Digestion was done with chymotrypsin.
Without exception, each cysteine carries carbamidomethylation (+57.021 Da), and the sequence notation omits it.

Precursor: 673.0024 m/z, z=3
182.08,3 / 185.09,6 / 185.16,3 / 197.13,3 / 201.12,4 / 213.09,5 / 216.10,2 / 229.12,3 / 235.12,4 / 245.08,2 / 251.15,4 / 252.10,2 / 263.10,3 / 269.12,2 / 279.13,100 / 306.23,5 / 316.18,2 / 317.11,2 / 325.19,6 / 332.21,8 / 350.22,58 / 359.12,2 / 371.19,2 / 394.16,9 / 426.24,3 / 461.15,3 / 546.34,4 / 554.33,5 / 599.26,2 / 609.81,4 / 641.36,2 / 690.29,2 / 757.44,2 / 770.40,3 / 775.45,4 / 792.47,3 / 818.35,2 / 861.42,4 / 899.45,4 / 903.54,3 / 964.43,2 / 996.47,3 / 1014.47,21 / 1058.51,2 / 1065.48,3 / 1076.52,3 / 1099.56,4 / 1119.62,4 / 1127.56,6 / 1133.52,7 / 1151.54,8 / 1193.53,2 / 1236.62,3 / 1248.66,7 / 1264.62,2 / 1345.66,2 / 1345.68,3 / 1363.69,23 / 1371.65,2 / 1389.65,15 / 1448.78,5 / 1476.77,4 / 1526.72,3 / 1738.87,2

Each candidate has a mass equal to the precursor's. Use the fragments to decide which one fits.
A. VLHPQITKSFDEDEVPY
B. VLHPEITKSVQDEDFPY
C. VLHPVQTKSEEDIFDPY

It is C, VLHPVQTKSEEDIFDPY. b and y ions matched in the spectrum: 4 for A, 5 for B and 12 for C.

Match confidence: secure
Fragment ions:
m/z 279.13: y2
m/z 350.22: b3
m/z 1363.69: b12
m/z 394.16: y3
m/z 332.21: b3-H2O
m/z 1248.66: b11
m/z 325.19: PVQ internal
m/z 185.09: DP-CO internal
m/z 1448.78: a13
m/z 213.09: DP internal
m/z 554.33: PVQTK internal
m/z 235.12: HP internal
m/z 1119.62: b10
m/z 775.45: b7
m/z 201.12: DI-CO internal
m/z 1476.77: b13
m/z 251.15: LH internal
m/z 861.42: b15-NH3++
m/z 546.34: b5
m/z 185.16: a2
m/z 1345.68: b12-H2O
m/z 461.15: SEED internal
m/z 263.10: FD internal
m/z 426.24: PVQT internal
m/z 903.54: b8
m/z 229.12: DI internal
m/z 182.08: y1
m/z 197.13: PV internal
m/z 245.08: ED internal
m/z 1738.87: b15
m/z 757.44: b7-H2O
m/z 641.36: PVQTKS internal